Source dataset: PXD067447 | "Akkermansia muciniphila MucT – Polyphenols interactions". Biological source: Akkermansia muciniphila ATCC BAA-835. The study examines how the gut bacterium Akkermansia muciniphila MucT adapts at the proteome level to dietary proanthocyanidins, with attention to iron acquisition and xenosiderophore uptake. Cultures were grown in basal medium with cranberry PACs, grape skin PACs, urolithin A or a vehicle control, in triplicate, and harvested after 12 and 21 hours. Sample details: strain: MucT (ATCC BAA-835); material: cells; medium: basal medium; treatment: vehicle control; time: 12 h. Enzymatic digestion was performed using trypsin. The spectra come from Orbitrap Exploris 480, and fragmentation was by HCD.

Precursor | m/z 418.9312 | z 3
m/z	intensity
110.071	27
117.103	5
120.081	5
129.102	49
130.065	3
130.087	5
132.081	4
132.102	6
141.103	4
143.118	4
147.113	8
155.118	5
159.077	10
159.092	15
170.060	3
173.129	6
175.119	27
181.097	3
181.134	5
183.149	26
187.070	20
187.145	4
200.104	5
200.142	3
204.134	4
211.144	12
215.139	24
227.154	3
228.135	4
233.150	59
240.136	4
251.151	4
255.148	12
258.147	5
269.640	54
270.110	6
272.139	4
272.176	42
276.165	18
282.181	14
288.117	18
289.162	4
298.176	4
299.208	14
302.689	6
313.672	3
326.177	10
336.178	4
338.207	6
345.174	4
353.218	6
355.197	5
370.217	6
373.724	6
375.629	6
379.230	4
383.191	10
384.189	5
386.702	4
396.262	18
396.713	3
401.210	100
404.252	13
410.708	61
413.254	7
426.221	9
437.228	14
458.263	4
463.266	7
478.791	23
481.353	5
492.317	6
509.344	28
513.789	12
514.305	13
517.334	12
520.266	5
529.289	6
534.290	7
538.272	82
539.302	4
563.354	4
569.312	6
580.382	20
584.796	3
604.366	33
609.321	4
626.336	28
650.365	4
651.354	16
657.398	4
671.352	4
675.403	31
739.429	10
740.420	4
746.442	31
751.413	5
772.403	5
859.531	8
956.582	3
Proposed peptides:
* KVAPLAASLKEK	high, 99%
PTMs: none
Formula: C57H103N15O16
Calculated monoisotopic mass: 1253.7707 Da
Mass error: +0.8 ppm
Explained intensity: 31%
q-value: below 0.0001
Protein match: Diaminopimelate decarboxylase (lysA, B2UQ22)
Taxon: Akkermansia muciniphila
Neutral mass: 1253.772 Da
Residues the ladder does not order: K1-V2, K10-E11
Labelled peaks:
mz,ion
147.113,y1
404.252,y3
517.334,y4
604.366,y5
302.689,y5²⁺
675.403,y6
338.207,y6²⁺
746.442,y7
373.724,y7²⁺
859.531,y8
956.582,y9
478.791,y9²⁺
514.305,y10²⁺
299.208,b3
396.262,b4
509.344,b5
580.382,b6
129.102,y1-H2O
130.087,y1-NH3
258.147,y2-H2O
657.398,y6-H2O
211.144,b2-NH3
282.181,b3-NH3
141.103,b3-H2O²⁺
379.230,b4-NH3
492.317,b5-NH3
563.354,b6-NH3
481.353,a5
413.254,p-NH3³⁺
353.218,internal APLA
458.263,internal SLKE